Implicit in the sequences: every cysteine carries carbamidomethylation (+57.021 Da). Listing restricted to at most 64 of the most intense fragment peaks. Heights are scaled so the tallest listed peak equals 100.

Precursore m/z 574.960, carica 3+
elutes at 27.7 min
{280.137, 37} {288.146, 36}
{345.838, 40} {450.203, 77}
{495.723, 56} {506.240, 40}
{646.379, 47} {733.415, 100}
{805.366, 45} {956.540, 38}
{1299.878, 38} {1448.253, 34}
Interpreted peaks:
y6+ 733.415
b9++ 495.723
y5+ 646.379
b7+ 805.366
b4+ 506.240
Sequence: M[Oxidation]RTTPMANASTIERK (prob. 0.70); alternatively MRTTPM[Oxidation]ANASTIERK (prob. 0.15)
Protein: Large ribosomal subunit protein uL13 (rplM, A0ABM5M3W6)
Position in protein: 1-15
Organism: Bacillus atrophaeus

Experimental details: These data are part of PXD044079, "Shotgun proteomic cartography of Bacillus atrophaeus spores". Taxon: Bacillus atrophaeus ATCC 9372. Experimental condition: strain: ATCC 9372; material: spores; extract: SDS-PAGE single band, trypsin digest. The proteins were cleaved with trypsin. The mass spectrometer was Q Exactive HF.